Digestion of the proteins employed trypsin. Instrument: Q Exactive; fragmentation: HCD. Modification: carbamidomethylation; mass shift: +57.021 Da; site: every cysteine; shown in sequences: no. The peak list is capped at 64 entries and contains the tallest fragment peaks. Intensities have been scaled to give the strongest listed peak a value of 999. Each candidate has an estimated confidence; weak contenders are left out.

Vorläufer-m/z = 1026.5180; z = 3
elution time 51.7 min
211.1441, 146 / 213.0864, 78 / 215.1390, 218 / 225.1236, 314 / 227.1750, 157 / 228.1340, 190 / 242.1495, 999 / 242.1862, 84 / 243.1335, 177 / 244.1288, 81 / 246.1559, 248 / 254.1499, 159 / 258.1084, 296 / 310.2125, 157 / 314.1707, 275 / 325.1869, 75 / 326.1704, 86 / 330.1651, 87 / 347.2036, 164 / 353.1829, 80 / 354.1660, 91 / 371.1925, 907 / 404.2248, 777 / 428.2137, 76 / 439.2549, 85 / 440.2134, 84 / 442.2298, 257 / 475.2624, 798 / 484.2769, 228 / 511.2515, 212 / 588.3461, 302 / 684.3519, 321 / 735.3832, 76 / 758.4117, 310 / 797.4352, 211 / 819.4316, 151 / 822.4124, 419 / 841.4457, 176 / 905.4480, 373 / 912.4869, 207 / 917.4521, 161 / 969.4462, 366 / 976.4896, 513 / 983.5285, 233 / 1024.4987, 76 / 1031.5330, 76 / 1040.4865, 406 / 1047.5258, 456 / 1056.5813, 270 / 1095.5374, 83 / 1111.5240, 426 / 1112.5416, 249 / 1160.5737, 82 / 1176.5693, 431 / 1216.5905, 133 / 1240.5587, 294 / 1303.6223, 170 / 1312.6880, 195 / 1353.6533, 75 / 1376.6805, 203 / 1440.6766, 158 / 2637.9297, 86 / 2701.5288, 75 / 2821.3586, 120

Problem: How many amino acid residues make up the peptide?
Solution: A total of 29 residues.

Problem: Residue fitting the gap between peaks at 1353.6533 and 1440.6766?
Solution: Gap 87.0233: serine (S), residue mass 87.0320.

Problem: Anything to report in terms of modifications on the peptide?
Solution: Yes, it is modified: oxidation on M21 and oxidation on M23.

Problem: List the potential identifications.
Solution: {"LQEIAELKMPDLNAASLEAAM[Oxidation]SM[Oxidation]IAGTAR": 0.99}

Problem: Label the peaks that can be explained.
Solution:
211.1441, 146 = none / 213.0864, 78 = int PD / 215.1390, 218 = int EI-28 / 225.1236, 314 = b2-17 / 227.1750, 157 = none / 228.1340, 190 = int LN / 242.1495, 999 = b2 / 242.1862, 84 = int LK / 243.1335, 177 = int EI / 244.1288, 81 = none / 246.1559, 248 = y2 / 254.1499, 159 = none / 258.1084, 296 = int QE / 310.2125, 157 = none / 314.1707, 275 = int EIA / 325.1869, 75 = none / 326.1704, 86 = int PDL / 330.1651, 87 = int SLE / 347.2036, 164 = y3 / 353.1829, 80 = b3-18 / 354.1660, 91 = b3-17 / 371.1925, 907 = b3 / 404.2248, 777 = y4 / 428.2137, 76 = none / 439.2549, 85 = none / 440.2134, 84 = int PDLN / 442.2298, 257 = int QEIA / 475.2624, 798 = y5 / 484.2769, 228 = b4 / 511.2515, 212 = int PDLNA / 588.3461, 302 = y6 / 684.3519, 321 = b6 / 735.3832, 76 = y7 / 758.4117, 310 = y8-64 / 797.4352, 211 = b7 / 819.4316, 151 = b15^2 / 822.4124, 419 = y8 / 841.4457, 176 = none / 905.4480, 373 = y18^2 / 912.4869, 207 = none / 917.4521, 161 = none / 969.4462, 366 = y9 / 976.4896, 513 = y10-64 / 983.5285, 233 = none / 1024.4987, 76 = none / 1031.5330, 76 = none / 1040.4865, 406 = y10 / 1047.5258, 456 = y11-64 / 1056.5813, 270 = b9 / 1095.5374, 83 = none / 1111.5240, 426 = y11 / 1112.5416, 249 = none / 1160.5737, 82 = none / 1176.5693, 431 = y12-64 / 1216.5905, 133 = none / 1240.5587, 294 = y12 / 1303.6223, 170 = none / 1312.6880, 195 = none / 1353.6533, 75 = y13 / 1376.6805, 203 = y14-64 / 1440.6766, 158 = y14 / 2637.9297, 86 = none / 2701.5288, 75 = none / 2821.3586, 120 = none

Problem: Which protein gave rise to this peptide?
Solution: Large ribosomal subunit protein uL11 (rplK, C7G6S6), residues 105 to 133.

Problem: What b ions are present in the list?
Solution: b2, b3, b4, b6, b7, b9 and b15.

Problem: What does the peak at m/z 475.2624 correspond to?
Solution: The annotation at m/z 475.2624 is y5, which stands for the last 5 residues (AGTAR), charge 1+.